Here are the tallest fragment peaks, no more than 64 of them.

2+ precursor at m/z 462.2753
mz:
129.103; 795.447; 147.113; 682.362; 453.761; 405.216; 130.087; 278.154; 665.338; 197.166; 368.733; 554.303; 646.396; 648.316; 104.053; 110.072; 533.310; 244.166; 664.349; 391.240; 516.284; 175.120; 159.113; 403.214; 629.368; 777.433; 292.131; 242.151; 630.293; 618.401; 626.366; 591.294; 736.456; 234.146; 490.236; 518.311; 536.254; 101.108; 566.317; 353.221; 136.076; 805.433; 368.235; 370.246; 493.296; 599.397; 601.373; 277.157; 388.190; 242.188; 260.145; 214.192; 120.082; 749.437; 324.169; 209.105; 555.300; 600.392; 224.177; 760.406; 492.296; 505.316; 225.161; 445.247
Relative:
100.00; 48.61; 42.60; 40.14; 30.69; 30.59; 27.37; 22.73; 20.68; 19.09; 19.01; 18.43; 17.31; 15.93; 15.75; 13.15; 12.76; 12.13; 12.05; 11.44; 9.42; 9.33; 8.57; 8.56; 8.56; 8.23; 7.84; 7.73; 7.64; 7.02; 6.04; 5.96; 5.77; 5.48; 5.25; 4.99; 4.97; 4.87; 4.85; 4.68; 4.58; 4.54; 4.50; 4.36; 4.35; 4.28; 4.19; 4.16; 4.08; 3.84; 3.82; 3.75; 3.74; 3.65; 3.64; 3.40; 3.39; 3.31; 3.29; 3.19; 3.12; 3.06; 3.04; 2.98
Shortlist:
- KIQYLMK (0.99)
Chemical formula: C43H74N10O10S
Calculated monoisotopic mass: 922.5310 Da
Precursor error: +5.4 ppm
Intensity explained: 72%
From protein: Acetylglutamate kinase (argB, Q6M154)
Location: 134-140
Protein's organism: Methanococcus maripaludis
Measured neutral mass: 922.536 Da
What each peak is: 101.108 = a1, 104.053 = imm M, 129.103 = y1-18, 130.087 = y1-17, 136.076 = imm Y, 147.113 = y1, 214.192 = a2, 224.177 = b2-18, 225.161 = b2-17, 242.151 = int IQ, 242.188 = b2, 260.145 = y2-18, 277.157 = int YL, 278.154 = y2, 292.131 = int QY, 353.221 = b3-17, 370.246 = b3, 391.240 = y3, 405.216 = int IQY, 453.761 = prec-17^2, 505.316 = a4, 516.284 = b4-17, 533.310 = b4, 536.254 = int QYLM, 554.303 = y4, 618.401 = a5, 629.368 = b5-17, 646.396 = b5, 665.338 = y5-17, 682.362 = y5, 749.437 = a6, 760.406 = b6-17, 777.433 = b6, 795.447 = y6
Likely interfering peptide: VKVNANIGTSPMR (3+, m/z 462.92): 175.120 = y1, 403.214 = y3, 591.294 = y5, 626.366 = b6, 648.316 = y6

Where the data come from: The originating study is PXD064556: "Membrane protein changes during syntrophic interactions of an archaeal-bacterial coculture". Species in the dataset: Nitratidesulfovibrio vulgaris str. Hildenborough and Methanococcus maripaludis S2. Conditions of this sample: material: whole cells; medium: CCMA medium, anaerobic, 37 °C; time: stationary phase. Proteolytic enzyme: trypsin. For these measurements the instrument was Orbitrap Exploris 480 and fragmentation was done by HCD.